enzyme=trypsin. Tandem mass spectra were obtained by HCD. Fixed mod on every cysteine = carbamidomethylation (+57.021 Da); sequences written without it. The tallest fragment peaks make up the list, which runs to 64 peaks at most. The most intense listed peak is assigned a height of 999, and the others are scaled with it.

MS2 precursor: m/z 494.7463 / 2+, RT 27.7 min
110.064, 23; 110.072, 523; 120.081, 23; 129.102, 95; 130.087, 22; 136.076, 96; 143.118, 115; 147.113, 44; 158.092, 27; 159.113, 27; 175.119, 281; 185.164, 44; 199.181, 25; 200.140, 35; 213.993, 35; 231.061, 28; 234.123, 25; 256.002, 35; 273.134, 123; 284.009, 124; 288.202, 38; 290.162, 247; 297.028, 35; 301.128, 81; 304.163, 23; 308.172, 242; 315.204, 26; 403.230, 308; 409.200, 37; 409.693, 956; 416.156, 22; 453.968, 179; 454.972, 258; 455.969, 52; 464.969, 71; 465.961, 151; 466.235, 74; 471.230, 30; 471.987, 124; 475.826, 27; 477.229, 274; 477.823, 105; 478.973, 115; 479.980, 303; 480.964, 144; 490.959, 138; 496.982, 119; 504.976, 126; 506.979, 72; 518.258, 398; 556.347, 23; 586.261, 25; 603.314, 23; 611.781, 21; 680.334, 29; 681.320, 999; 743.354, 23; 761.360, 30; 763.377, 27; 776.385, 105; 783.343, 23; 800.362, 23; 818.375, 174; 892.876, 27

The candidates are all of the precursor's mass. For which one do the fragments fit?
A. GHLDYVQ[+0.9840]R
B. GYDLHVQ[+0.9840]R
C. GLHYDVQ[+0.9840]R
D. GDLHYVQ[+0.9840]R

Candidate C: GLHYDVQ[+0.9840]R. Series b and y, matched ions: 7 for A, 5 for B, 11 for C and 5 for D.

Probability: 0.99
Peaks accounted for: imm H = 110.072, imm Y = 136.076, a2 = 143.118, y1-NH3 = 158.092, y1 = 175.119, int HY-CO = 273.134, b3-H2O = 290.162, int HY = 301.128, y2 = 304.163, b3 = 308.172, y3 = 403.230, y6²⁺ = 409.693, int HYD = 416.156, y7²⁺ = 466.235, b4 = 471.230, y4 = 518.258, b5 = 586.261, y5 = 681.320, y6-H2O = 800.362, y6 = 818.375